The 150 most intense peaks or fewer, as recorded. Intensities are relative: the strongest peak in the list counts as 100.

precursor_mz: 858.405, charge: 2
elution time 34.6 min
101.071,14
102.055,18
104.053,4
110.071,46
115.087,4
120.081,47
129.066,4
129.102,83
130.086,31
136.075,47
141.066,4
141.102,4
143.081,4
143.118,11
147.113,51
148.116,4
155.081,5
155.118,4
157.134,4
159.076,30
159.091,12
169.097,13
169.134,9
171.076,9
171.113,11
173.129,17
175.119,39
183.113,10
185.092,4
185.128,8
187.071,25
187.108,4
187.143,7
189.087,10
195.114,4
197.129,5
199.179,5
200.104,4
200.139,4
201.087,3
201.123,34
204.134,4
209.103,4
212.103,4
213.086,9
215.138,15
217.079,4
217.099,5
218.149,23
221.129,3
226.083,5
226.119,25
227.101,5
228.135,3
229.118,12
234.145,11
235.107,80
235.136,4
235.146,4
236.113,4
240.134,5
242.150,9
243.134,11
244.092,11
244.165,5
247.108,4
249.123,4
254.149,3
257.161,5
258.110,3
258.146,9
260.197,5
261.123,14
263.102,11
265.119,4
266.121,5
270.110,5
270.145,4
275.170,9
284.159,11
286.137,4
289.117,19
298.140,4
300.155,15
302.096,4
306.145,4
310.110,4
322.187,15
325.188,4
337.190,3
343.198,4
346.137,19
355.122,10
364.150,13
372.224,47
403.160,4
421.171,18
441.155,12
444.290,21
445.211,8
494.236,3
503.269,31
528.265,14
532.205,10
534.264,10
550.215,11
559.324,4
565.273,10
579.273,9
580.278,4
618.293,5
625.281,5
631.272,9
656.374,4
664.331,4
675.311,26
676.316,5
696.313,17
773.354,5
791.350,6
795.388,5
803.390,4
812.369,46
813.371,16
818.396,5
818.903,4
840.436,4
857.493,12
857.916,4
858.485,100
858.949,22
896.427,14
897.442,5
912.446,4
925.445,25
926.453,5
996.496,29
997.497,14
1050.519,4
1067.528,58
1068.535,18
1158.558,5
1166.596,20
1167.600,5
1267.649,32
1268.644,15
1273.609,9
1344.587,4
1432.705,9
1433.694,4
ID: DAN[Deamidated]FTVAAIHGDMPQK
Estimated probability: 98%
Modifications: deamidation on N3; Bond coverage: 14 of 15; Order not shown by the fragments: D1-A2
Ions assigned:
147.11	y1 +K
275.17	y2 +Q
372.22	y3 +P
503.27	y4 +M
618.29	y5 +D
675.31	y6 +G
812.37	y7 +H
925.45	y8 +I
996.50	y9 +A
1067.53	y10 +A
534.26	y10(2+)
1166.60	y11 +V
1267.65	y12 +T
187.07	b2 +DA
302.10	b3 +N[Deamidated]
550.22	b5 +FT
791.35	b8 +VAA
1344.59	b13
129.10	y1-H2O
130.09	y1-NH3
257.16	y2-H2O
258.15	y2-NH3
1050.52	y10-NH3
532.21	b5-H2O
631.27	b6-H2O
773.35	b8-H2O
159.08	a2
242.15	int VAA
322.19	int AIH
343.20	int TVAA
346.14	int N[Deamidated]FT-H2O
364.15	int N[Deamidated]FT
441.16	int HGDM
101.07	immonium Q
104.05	immonium M
110.07	immonium H
120.08	immonium F
148.12	y1+i
676.32	y6+i
813.37	y7+i
926.45	y8+i
997.50	y9+i
1068.54	y10+i
1167.60	y11+i
1268.64	y12+i

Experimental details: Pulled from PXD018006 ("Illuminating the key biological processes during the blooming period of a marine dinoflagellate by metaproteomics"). The sample was obtained from Prorocentrum donghaiense. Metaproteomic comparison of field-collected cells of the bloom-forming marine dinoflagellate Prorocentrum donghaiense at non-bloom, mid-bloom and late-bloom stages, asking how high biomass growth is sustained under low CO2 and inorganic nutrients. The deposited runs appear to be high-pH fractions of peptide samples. Sample conditions: material: cells (field phytoplankton); setting: coastal sea, dinoflagellate bloom area; extract: tryptic peptides, high-pH reversed-phase fraction. The digestion used trypsin. MS2 spectra: HCD, acquired on Q Exactive HF.